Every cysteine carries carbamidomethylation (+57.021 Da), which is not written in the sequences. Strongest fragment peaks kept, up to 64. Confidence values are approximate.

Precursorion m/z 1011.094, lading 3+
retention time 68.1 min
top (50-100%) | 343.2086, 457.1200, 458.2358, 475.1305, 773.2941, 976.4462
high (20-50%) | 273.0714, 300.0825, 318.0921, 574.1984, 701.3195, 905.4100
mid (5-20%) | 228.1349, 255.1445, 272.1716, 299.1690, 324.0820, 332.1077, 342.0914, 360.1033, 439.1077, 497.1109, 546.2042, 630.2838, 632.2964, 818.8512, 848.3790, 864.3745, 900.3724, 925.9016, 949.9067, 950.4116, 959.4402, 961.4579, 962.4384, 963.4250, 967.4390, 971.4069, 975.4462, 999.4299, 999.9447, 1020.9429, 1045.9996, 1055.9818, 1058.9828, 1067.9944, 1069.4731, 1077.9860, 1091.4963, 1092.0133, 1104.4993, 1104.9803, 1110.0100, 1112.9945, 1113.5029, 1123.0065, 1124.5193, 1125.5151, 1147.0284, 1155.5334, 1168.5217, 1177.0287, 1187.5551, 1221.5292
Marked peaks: 272.1716 is y2 | 343.2086 is y3 | 458.2358 is y4 | 630.2838 is y6 | 701.3195 is y7 | 905.4100 is y9 | 976.4462 is y10 | 255.1445 is y2-NH3 | 342.0914 is int. DDE-H2O | 360.1033 is int. DDE
Match: MCDDEVAALVVDN[Deamidated]GSGMCKAGFAGDDAPR with an M+2 precursor
Conf.: 0.85
Could also be: -
Formula: C122H193N35O47S4 | Intensity explained: 32% | Bond coverage: 7 of 28 | Source protein: Actin (DPMN_146333, A0A9D4F5N1) | Taxon: Dreissena polymorpha | Observed mass: 3030.260 Da (M+2 peak) | Residues the ladder does not order: M1-K19, G21-F22, G24-D25, P28-R29

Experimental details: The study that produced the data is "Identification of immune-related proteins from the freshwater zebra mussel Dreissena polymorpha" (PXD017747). Sample source (organism): Dreissena polymorpha. Enzymatic digestion was performed using trypsin. Instrument = Q Exactive HF.